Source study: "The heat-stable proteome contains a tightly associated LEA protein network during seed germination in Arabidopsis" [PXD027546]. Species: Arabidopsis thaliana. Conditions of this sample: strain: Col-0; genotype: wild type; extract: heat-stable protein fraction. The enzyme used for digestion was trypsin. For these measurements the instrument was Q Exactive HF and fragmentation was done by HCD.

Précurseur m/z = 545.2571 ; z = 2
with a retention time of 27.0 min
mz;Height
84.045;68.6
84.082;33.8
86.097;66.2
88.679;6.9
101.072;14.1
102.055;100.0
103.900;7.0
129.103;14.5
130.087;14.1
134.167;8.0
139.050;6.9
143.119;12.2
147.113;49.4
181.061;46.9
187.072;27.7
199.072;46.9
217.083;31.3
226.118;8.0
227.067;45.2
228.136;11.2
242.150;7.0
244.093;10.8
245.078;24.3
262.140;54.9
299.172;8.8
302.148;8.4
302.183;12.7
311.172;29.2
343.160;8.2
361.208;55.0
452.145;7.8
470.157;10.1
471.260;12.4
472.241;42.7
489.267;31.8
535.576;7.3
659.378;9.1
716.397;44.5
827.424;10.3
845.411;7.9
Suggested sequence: EDEGGIQVDK, very high, 99%
Theoretical neutral mass: 1088.4986 Da
Mass error: +1.0 ppm
Matched intensity: 79%
Backbone bonds with an ion: 7 of 9
Neutral mass: 1088.500 Da
Order taken from the database: E1-D2, G5-I6
Fragment annotation:
84.045 imm. E-H2O
84.082 imm. K-NH3
86.097 imm. L/I
101.072 imm. Q
102.055 a1
129.103 y1-H2O
130.087 y1-NH3
147.113 y1
187.072 internal EG
217.083 a2
227.067 b2-H2O
228.136 internal QV
242.150 internal IQ
244.093 internal EGG
245.078 b2
262.140 y2
299.172 internal GIQ
343.160 internal QVD
361.208 y3
470.157 b5-H2O
471.260 y4-H2O
472.241 y4-NH3
489.267 y4
659.378 y6
716.397 y7
827.424 y8-H2O